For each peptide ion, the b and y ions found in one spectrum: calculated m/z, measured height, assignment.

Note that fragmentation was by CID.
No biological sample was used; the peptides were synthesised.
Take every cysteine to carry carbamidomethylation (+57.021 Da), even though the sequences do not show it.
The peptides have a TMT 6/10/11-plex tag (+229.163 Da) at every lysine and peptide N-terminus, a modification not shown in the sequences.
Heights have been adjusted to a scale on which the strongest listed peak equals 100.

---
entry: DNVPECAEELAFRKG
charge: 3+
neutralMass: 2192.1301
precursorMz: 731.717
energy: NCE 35
mass: [345.197,404.256,433.297,459.240,460.798,525.319,558.308,589.398,589.840,625.359,655.361,705.374,736.467,769.895,784.404,807.504,818.422,867.956,880.927,920.588,924.977,944.435,1015.472,1049.630,1144.514,1178.673,1249.710,1273.557,1635.836]
int: [40,2,15,25,25,29,52,6,4,10,17,38,4,4,15,6,100,21,6,6,35,6,6,4,8,2,4,8,4]
assignment: ["b1","y5++","y2","b2","y6++","y7++","b3","y3","y8++","y9++","b4","y10++","y4","y11++","b5","y5","y12++","y13++","b13++","y6","y14++","b6","b7","y7","b8","y8","y9","b9","y12"]

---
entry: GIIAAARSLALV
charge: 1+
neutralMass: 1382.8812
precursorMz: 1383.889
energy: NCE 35
mass: [400.276,513.360,584.397,655.434,658.425,726.471,729.462,800.499,871.536,882.572,969.604,984.620,1082.688,1097.704,1153.725,1266.810]
int: [18,54,72,76,7,58,4,5,7,38,16,11,7,7,54,100]
assignment: ["b2","b3","b4","b5","y6","b6","y7","y8","y9","b7","b8","y10","b9","y11","b10","b11"]

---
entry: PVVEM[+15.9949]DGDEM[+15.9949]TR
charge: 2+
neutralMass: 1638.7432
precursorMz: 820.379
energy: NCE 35
mass: [276.167,423.202,426.291,525.360,552.245,654.402,667.272,724.293,801.438,839.320,916.465,973.486,986.355,1088.513,1115.398,1214.466,1217.556,1313.535,1364.591,1465.639]
int: [2,7,18,22,51,32,1,100,7,7,86,2,9,52,7,6,10,1,2,2]
assignment: ["y2","y3","b2","b3","y4","b4","y5","y6","b5","y7","b6","b7","y8","b8","y9","y10","b9","y11","b10","b11"]

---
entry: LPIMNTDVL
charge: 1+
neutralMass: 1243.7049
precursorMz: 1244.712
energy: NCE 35
mass: [440.307,553.391,561.288,684.432,798.474,899.522,902.465,1014.549,1113.618]
int: [2,11,2,11,13,11,24,100,73]
assignment: ["b2","b3","y5","b4","b5","b6","y8","b7","b8"]

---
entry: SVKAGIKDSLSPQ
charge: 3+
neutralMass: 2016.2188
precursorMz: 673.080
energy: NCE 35
mass: [244.129,317.202,331.161,387.268,416.271,422.786,451.297,507.839,531.277,587.337,686.468,743.982,773.529,787.498,801.485,844.040,844.566,851.019,887.556,1003.562,1014.671,1173.668]
int: [19,1,6,3,1,4,4,4,1,1,7,57,6,21,9,27,30,4,100,3,1,3]
assignment: ["y2","b1","y3","b3++","b2","b4++","b5++","b6++","y5","y9++","b7++","b8++","b3","b9++","y11++","b10++","b4","y12++","b11++","y7","b6","y9"]

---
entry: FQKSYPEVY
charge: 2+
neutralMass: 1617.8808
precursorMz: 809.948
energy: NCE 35
mass: [377.239,475.297,505.297,507.245,556.829,557.803,605.355,670.308,719.411,757.340,862.555,949.587,1112.651,1114.598,1242.657]
int: [2,7,1,7,36,4,3,100,83,1,3,3,20,5,2]
assignment: ["b1","b4++","b2","y4","b5++","y7++","b6++","y5","b8++","y6","b3","b4","b5","y7","y8"]

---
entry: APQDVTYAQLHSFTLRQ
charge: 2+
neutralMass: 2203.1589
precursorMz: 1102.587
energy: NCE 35
mass: [416.262,517.309,526.319,641.346,664.378,682.359,727.385,740.414,751.410,770.901,782.418,839.931,841.462,844.436,888.469,894.960,903.960,951.502,952.487,1001.553,1004.525,1029.552,1075.562,1129.611,1200.648,1203.621,1316.705,1363.712,1453.764,1464.759,1540.796,1563.828,1678.855,1687.864,1788.912,1806.913,1901.996,1903.966]
int: [2,6,5,100,9,1,4,16,27,2,4,4,15,3,38,2,3,3,72,20,14,63,14,18,25,17,17,20,10,31,3,65,6,2,1,1,2,35]
assignment: ["y3","y4","b3","b4","y5","y11++","b11++","b5","y6","b12++","y13++","y14++","b6","b13++","y7","b14++","y15++","b15++","y16++","y8","b7","b16++","b8","y9","y10","b9","b10","y11","b11","y12","b12","y13","y14","b13","b14","y15","b15","y16"]